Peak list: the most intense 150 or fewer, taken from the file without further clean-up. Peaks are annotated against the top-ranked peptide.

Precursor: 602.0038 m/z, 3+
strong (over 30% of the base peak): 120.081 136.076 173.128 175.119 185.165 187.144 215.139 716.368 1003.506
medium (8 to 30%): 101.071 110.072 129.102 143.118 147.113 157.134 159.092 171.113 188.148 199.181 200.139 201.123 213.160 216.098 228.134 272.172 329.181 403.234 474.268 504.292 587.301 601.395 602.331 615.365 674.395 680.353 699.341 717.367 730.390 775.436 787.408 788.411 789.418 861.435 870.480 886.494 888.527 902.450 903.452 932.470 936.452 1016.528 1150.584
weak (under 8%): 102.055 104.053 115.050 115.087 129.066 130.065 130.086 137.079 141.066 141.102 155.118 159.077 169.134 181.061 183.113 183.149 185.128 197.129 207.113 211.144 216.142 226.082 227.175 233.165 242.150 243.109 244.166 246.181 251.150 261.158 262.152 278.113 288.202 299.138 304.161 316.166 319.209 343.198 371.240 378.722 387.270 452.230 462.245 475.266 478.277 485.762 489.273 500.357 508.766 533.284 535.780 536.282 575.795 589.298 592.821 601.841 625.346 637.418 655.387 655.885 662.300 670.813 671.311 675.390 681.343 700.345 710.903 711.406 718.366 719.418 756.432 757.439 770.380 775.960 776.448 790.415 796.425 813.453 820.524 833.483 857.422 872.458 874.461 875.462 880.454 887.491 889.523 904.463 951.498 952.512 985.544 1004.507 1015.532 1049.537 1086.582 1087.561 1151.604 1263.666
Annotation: 175.119 y1 +R; 262.152 y2 +S; 504.292 y3 +K(gg); 674.395 y5 +GL; 789.418 y6 +D; 936.452 y7 +M(ox); 1049.537 y8 +L; 1150.584 y9 +T; 575.795 y9^2; 1263.666 y10 +L; 796.425 y13^2 +SQL; 213.160 b2 +IV; 872.458 y7-CH4SO; 985.544 y8-CH4SO; 1086.582 y9-CH4SO; 185.165 a2; 101.071 imm Q; 104.053 imm M; 790.415 y6 iso1
Call: IVSQLLTLM(ox)DGLK(gg)SR
Assignment confidence: confident
Also possible: nothing close
Calculated monoisotopic mass: 1802.9924 Da
Precursor error: -1.6 ppm
Bond coverage: 10 of 14
Neutral mass: 1802.990 Da
Residues the ladder does not order: I1-V2, S3-L5, G11-L12

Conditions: Sampled organism(s): Arabidopsis thaliana. Conditions of this sample: material: seedling; treatment: dexamethasone (DEX); dose: 10 uM; time: 6 h; medium: Murashige and Skoog medium; extract: ubiquitin remnant (K-ε-GG) peptide immunoprecipitation. Digestion enzyme: trypsin. Data were collected with HCD fragmentation on Q Exactive Plus.